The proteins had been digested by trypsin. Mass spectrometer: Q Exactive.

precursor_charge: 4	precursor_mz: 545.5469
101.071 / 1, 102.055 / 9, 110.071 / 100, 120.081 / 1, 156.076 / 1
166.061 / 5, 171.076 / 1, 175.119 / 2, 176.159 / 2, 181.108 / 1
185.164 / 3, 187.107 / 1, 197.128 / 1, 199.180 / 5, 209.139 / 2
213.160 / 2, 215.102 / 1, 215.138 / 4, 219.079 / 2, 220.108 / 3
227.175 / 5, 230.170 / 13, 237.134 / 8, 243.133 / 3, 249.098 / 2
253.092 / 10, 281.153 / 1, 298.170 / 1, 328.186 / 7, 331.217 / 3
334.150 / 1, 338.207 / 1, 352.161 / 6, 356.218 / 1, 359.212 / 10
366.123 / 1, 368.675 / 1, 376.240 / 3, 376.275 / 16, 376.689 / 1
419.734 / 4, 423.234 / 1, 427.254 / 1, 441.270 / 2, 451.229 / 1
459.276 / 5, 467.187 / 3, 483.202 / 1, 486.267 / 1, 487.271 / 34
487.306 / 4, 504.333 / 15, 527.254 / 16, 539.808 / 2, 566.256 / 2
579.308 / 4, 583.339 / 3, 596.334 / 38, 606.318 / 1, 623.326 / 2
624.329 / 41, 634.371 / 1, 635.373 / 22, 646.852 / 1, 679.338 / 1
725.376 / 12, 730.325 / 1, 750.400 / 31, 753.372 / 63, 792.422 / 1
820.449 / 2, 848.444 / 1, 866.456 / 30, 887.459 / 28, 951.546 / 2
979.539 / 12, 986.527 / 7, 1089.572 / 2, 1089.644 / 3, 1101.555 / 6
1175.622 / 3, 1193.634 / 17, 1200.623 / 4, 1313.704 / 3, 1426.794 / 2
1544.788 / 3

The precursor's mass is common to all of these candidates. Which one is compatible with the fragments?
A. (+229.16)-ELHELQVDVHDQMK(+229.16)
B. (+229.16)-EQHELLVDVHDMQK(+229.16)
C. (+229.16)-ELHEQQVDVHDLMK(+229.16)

(+229.16)-EQHELLVDVHDMQK(+229.16), option B.

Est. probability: 99%
Marked peaks: 101.071 -> Imm-Q | 102.055 -> Imm-E | 110.071 -> Imm-H | 185.164 -> int. LV-CO | 187.107 -> int. VD-CO | 199.180 -> int. LL-CO | 209.139 -> int. VH-CO | 213.160 -> int. LV | 215.102 -> int. VD | 215.138 -> int. EL-CO | 227.175 -> int. LL | 230.170 -> whole tag | 237.134 -> int. VH | 243.133 -> int. EL | 253.092 -> int. HD | 328.186 -> int. LVD | 331.217 -> a1 | 338.207 -> int. ELL-H2O | 352.161 -> int. DVH | 356.218 -> int. ELL | 359.212 -> b1 | 368.675 -> b4-NH3++ | 376.275 -> y1 | 427.254 -> int. LVDV | 441.270 -> int. LLVD | 451.229 -> int. VDVH | 459.276 -> a2 | 467.187 -> int. DVHD | 483.202 -> int. VHDM | 487.271 -> b2 | 487.306 -> y2-NH3 | 504.333 -> y2 | 539.808 -> b7++ | 596.334 -> a3 | 606.318 -> b3-H2O | 624.329 -> b3 | 635.373 -> y3 | 646.852 -> b9++ | 725.376 -> a4 | 750.400 -> y4 | 753.372 -> b4 | 848.444 -> b5-H2O | 866.456 -> b5 | 887.459 -> y5 | 951.546 -> a6 | 979.539 -> b6 | 986.527 -> y6 | 1101.555 -> y7 | 1175.622 -> b8-H2O | 1193.634 -> b8 | 1200.623 -> y8 | 1313.704 -> y9 | 1426.794 -> y10 | 1544.788 -> b11